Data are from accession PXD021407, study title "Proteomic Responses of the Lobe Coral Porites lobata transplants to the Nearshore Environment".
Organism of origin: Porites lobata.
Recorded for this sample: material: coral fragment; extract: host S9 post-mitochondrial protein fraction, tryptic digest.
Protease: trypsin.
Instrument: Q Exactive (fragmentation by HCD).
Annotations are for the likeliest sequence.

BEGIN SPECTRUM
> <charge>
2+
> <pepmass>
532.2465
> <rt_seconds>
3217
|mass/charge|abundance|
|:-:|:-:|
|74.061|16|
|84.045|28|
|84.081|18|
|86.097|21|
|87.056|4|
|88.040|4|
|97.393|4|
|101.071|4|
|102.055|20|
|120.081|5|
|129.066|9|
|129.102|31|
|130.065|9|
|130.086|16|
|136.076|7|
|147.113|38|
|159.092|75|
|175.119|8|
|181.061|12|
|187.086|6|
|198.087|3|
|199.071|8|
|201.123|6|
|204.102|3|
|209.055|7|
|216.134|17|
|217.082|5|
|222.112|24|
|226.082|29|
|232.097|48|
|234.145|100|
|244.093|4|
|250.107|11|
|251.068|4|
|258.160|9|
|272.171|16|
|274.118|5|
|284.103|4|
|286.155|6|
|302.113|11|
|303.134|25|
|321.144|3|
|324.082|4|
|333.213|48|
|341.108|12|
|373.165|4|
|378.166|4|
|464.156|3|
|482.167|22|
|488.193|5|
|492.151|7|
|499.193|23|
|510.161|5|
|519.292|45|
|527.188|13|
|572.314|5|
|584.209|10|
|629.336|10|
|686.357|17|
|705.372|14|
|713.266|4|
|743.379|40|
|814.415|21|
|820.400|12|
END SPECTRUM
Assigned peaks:
immonium E-H2O 84.05
immonium K-NH3 84.08
immonium N 87.06
immonium D 88.04
a1+ 102.06
y1-H2O+ 129.10
y1-NH3+ 130.09
y1+ 147.11
immonium W 159.09
y2-H2O+ 216.13
b2-H2O+ 226.08
y2+ 234.15
b2+ 244.09
int(WV-CO) 258.16
int(DW-CO) 274.12
int(WV) 286.16
int(DW) 302.11
y3+ 333.21
b3-H2O+ 341.11
int(WW) 373.17
int(DWW) 488.19
y4+ 519.29
b4-H2O+ 527.19
y5+ 705.37
b5-H2O+ 713.27
y6+ 820.40
Candidate peptides:
1. ENDWWVSK	0.99
Modifications: none | Molecular formula: C49H66N12O15 | Theoretical neutral mass: 1062.4771 Da | Precursor error: +1.3 ppm | Explained intensity: 57% | Backbone bonds with an ion: 6 of 7 | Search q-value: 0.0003 | Taxon: Porites lobata | Order not fixed by the main ion series: E1-N2